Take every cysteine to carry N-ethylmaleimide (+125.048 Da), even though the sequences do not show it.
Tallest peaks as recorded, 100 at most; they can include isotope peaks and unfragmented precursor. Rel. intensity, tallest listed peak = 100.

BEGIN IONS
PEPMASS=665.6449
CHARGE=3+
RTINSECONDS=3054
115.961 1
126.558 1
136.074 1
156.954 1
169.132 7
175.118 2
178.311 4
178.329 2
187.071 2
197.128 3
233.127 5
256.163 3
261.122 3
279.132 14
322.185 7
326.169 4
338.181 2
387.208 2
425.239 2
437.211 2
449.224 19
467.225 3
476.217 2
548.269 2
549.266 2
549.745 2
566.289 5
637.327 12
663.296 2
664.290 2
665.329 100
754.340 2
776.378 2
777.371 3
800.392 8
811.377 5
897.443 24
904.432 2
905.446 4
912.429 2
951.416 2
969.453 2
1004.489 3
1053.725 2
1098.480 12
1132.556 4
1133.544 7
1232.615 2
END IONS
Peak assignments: 175.12 y1 +R, 338.18 y2 +Y, 467.23 y3 +E, 566.29 y4 +V, 637.33 y5 +A, 800.39 y6 +Y, 897.44 y7 +P, 449.22 y7^2, 811.38 b7, 912.43 b8 +T, 1098.48 b10 +GE, 549.75 b10^2, 951.42 b9-H2O, 476.22 b9-H2O^2, 187.07 internal GE, 233.13 internal PY-CO, 261.12 internal PY, 136.07 immonium Y
Putative peptide: AWSHSLETGEPYAVEYR
Probability correct: 99%
Mods: none; Precursor mass error: -2.1 ppm; Bonds covered: 9 of 16; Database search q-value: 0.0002; Order taken from the database: A1-E7, G9-E10

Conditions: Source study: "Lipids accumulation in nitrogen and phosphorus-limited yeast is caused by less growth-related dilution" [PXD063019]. Species listed for the study: Yarrowia lipolytica and Rhodotorula toruloides. Experimental condition: strain: IFO0880; material: cells; method: label-free data-dependent acquisition, Orbitrap Fusion Lumos. Protease used: trypsin. The experiment used HCD for fragmentation.